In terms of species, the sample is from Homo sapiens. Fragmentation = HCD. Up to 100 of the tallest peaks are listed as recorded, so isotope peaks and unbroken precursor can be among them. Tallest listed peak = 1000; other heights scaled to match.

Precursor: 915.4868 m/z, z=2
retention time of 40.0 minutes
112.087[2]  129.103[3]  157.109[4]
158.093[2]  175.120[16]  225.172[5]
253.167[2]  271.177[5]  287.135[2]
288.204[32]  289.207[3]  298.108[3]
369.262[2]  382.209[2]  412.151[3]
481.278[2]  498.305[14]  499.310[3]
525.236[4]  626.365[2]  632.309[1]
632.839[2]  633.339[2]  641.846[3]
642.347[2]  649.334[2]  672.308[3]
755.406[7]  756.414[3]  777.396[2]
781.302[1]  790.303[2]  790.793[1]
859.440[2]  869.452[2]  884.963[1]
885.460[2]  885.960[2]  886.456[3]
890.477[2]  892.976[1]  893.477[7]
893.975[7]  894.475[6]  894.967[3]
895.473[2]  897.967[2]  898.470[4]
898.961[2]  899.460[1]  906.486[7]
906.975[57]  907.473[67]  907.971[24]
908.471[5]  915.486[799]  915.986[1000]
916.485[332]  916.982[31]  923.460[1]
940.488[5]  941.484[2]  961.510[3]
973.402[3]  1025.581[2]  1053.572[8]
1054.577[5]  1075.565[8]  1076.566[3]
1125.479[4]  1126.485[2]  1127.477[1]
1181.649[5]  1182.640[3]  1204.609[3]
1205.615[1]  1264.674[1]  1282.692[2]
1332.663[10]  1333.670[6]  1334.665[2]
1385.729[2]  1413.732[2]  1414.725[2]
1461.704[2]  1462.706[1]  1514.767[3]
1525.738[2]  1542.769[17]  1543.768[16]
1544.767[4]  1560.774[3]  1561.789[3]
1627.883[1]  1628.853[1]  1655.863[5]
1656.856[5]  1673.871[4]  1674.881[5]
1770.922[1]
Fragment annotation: 175.120 (y1 +R), 288.204 (y2 +L), 649.334 (y5 +TME), 777.396 (y6 +Q), 890.477 (y7 +I), 961.510 (y8 +A), 1075.565 (y9 +N), 1204.609 (y10 +E), 1332.663 (y11 +Q), 1461.704 (y12 +E), 1560.774 (y13 +V), 1673.871 (y14 +I), 369.262 (b3 +RIV), 498.305 (b4 +E), 626.365 (b5 +Q), 755.406 (b6 +E), 869.452 (b7 +N), 940.488 (b8 +A), 1053.572 (b9 +I), 1181.649 (b10 +Q), 1282.692 (b11 +T), 641.846 (b11(2+)), 1413.732 (b12 +M), 1542.769 (b13 +E), 1655.863 (b14 +L), 157.109 (y1-H2O), 158.093 (y1-NH3), 271.177 (y2-NH3), 632.309 (y5-NH3), 253.167 (b2-NH3), 481.278 (b4-NH3), 923.460 (b8-NH3), 1264.674 (b11-H2O), 632.839 (b11-H2O(2+)), 1525.738 (b13-NH3), 1025.581 (a9), 1385.729 (a12), 1514.767 (a13), 906.486 (parent-H2O(2+)), 906.975 (parent-NH3(2+)), 915.486 (parent(2+)), 112.087 (imm. R-NH3), 289.207 (y2 isotope), 499.310 (b4 isotope), 633.339 (b11-H2O(2+) isotope), 642.347 (b11(2+) isotope), 756.414 (b6 isotope), 907.473 (parent-NH3(2+) isotope), 907.971 (parent-NH3(2+) 2nd isotope), 908.471 (parent-NH3(2+) 3rd isotope), 915.986 (parent(2+) isotope), 916.485 (parent(2+) 2nd isotope), 916.982 (parent(2+) 3rd isotope), 941.484 (b8 isotope), 1054.577 (b9 isotope), 1076.566 (y9 isotope), 1205.615 (y10 isotope), 1333.670 (y11 isotope), 1334.665 (y11 2nd isotope), 1414.725 (b12 isotope), 1462.706 (y12 isotope), 1543.768 (b13 isotope), 1544.767 (b13 2nd isotope), 1561.789 (y13 isotope), 1656.856 (b14 isotope), 1674.881 (y14 isotope)
Peptide matches:
1) RIVEQENAIQTMELR (prob. 0.99)
Precursor error: +6.8 ppm
Intensity explained: 97%
Neutral mass: 1828.959 Da
Order not shown by the fragments: none